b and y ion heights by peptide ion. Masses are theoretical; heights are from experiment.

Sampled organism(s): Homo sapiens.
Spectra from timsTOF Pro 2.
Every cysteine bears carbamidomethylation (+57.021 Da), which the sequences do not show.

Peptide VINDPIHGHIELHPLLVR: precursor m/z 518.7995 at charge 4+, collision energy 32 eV
274.187/52 "y2"
387.271/62 "y3"
500.355/73 "y4"
597.408/100 "y5"
642.383/50 "y11++"
710.912/40 "y12++"
734.467/57 "y6"
767.454/81 "y13++"
815.981/60 "y14++"
847.551/84 "y7"
976.594/49 "y8"
1089.678/55 "y9"
1226.737/47 "y10"

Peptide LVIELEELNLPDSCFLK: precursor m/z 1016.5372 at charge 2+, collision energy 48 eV
326.244/71 "b3"
455.286/100 "b4"
568.370/64 "b5"
654.328/62 "y5"
697.413/44 "b6"
769.355/51 "y6"
826.456/48 "b7"
866.408/45 "y7"
939.540/86 "b8"
979.492/43 "y8"
1053.583/46 "b9"
1093.535/93 "y9"
1166.667/7 "b10"
1206.619/34 "y10"
1335.661/43 "y11"

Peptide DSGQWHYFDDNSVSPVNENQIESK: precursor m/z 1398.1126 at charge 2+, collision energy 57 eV
711.284/18 "b6"
718.373/57 "y6"
874.348/100 "b7"
1021.416/6 "b8"
1157.580/54 "y10"
1244.612/43 "y11"
1544.755/23 "y14"
1638.646/34 "b14"

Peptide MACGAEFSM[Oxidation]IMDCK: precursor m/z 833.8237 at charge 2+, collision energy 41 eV
307.143/76 "y2"
363.116/91 "b3"
491.174/100 "b5"
553.211/88 "y4"
620.217/53 "b6"
813.330/84 "y6"
900.362/61 "y7"
1047.431/70 "y8"
1176.473/87 "y9"
1304.532/62 "y11"